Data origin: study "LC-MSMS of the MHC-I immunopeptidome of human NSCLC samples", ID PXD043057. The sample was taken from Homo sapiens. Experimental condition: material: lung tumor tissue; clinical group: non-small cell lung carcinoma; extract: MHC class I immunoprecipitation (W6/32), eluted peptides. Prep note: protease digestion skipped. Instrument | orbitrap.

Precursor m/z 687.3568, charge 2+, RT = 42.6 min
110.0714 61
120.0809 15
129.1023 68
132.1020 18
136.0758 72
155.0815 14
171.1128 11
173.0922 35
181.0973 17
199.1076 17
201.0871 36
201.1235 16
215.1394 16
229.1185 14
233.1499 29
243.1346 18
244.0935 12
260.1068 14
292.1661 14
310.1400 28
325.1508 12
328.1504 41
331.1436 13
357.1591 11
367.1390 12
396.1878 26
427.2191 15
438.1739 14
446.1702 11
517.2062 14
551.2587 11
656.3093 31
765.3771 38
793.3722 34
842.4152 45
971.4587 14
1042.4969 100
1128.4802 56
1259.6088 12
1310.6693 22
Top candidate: AEYKIHNADVTL
Confidence in the match: 0.90
Mods: none; Formula: C61H96N16O20; Mass error: +0.3 ppm; Share of listed intensity explained: 36%; Backbone bonds with an ion: 4 of 11; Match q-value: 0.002; Protein's organism: Homo sapiens; Observed mass: 1372.699 Da
Assigned peaks:
110.0714 61 imm H
120.0809 15 ?
129.1023 68 ?
132.1020 18 y1
136.0758 72 imm Y
155.0815 14 ?
171.1128 11 ?
173.0922 35 a2
181.0973 17 ?
199.1076 17 ?
201.0871 36 b2
201.1235 16 ?
215.1394 16 y2-H2O
229.1185 14 ?
233.1499 29 y2
243.1346 18 ?
244.0935 12 ?
260.1068 14 ?
292.1661 14 ?
310.1400 28 ?
325.1508 12 ?
328.1504 41 ?
331.1436 13 ?
357.1591 11 ?
367.1390 12 ?
396.1878 26 ?
427.2191 15 ?
438.1739 14 HNAD internal
446.1702 11 ?
517.2062 14 ?
551.2587 11 ?
656.3093 31 ?
765.3771 38 ?
793.3722 34 ?
842.4152 45 ?
971.4587 14 ?
1042.4969 100 b9
1128.4802 56 ?
1259.6088 12 ?
1310.6693 22 ?